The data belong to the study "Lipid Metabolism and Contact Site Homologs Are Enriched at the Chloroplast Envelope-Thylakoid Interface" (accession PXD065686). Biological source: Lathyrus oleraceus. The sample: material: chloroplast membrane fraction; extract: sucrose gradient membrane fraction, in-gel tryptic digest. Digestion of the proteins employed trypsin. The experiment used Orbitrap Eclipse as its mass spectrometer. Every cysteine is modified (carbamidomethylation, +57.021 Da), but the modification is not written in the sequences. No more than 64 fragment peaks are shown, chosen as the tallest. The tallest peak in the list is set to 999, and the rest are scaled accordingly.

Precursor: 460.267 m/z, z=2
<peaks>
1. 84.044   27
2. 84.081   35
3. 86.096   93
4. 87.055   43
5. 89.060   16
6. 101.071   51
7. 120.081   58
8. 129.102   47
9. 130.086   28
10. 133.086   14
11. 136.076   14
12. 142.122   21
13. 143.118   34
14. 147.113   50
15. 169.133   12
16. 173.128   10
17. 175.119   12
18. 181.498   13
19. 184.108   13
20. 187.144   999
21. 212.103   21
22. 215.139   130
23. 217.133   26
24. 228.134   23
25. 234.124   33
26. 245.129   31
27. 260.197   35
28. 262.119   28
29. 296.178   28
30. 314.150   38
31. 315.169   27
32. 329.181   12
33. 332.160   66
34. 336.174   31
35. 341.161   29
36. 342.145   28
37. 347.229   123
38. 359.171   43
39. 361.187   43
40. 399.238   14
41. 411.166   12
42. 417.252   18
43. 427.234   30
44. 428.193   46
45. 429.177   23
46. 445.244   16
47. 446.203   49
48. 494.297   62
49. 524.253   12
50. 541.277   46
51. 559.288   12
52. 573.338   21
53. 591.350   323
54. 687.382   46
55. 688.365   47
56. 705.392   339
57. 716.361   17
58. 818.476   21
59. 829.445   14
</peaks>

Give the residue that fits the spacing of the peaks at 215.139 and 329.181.
The gap is 114.042, which matches asparagine (N), residue mass 114.043.

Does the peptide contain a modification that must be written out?
None.

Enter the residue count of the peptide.
8 residues long.

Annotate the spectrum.
imm K-17 (84.081); imm L/I (86.096); imm N (87.055); imm F (120.081); y1-18 (129.102); y1-17 (130.086); y1 (147.113); internal NP-28 (184.108); a2 (187.144); internal NP (212.103); b2 (215.139); internal PF-28 (217.133); internal LN (228.134); internal PF (245.129); y2 (260.197); y5^2 (296.178); internal PFS-18 (314.150); b3 (329.181); internal PFS (332.160); y3 (347.229); internal NPF (359.171); internal PFSL (445.244); internal NPFS (446.203); y4 (494.297); y5-18 (573.338); y5 (591.350); y6-18 (687.382); y6-17 (688.365); y6 (705.392); y7 (818.476)

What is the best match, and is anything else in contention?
{"TLNPFSLK": "confident, 99%"}